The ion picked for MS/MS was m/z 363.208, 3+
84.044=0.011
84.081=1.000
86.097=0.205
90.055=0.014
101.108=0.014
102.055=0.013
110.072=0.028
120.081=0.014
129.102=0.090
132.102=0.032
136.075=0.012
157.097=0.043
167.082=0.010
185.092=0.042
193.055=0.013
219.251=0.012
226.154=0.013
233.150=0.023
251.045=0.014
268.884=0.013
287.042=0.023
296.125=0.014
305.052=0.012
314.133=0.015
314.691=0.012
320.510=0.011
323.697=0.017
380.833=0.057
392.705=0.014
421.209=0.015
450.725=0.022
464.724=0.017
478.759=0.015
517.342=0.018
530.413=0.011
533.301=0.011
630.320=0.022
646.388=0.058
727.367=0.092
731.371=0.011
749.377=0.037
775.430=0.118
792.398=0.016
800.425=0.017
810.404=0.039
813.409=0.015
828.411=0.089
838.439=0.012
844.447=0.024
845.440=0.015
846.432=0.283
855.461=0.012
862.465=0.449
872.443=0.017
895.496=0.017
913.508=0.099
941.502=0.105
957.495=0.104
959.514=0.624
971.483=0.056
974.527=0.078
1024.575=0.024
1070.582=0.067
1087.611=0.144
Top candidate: KPSEERKTI
Assignment confidence: 0.99
Share of listed intensity explained: 70%; Backbone bonds with an ion: 8 of 8; Protein match: AT-rich interactive domain-containing protein 5B (ARID5B, Q14865); Position in protein: 761-769; Order not fixed by the main ion series: none
Marked peaks: 132.102 [y1], 233.150 [y2], 517.342 [y4], 646.388 [y5], 323.697 [y5++], 775.430 [y6], 862.465 [y7], 959.514 [y8], 320.510 [y8+++], 226.154 [b2], 157.097 [b3++], 727.367 [b6], 855.461 [b7], 478.759 [b8++], 314.691 [y5-H2O++], 844.447 [y7-H2O], 845.440 [y7-NH3], 941.502 [y8-H2O], 838.439 [b7-NH3], 101.108 [a1], 1087.611 [parent], 167.082 [int(PS-H2O)], 185.092 [int(PS)], 296.125 [int(PSE-H2O)], 314.133 [int(PSE)], 84.044 [E-H2O immonium], 84.081 [K-NH3 immonium], 86.097 [L/I immonium], 102.055 [E immonium]

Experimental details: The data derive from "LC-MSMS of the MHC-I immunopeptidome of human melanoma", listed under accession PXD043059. Taxon: Homo sapiens. The sample: extract: MHC class I immunoprecipitated peptides. No protease was used to prepare these peptides. Recorded on orbitrap.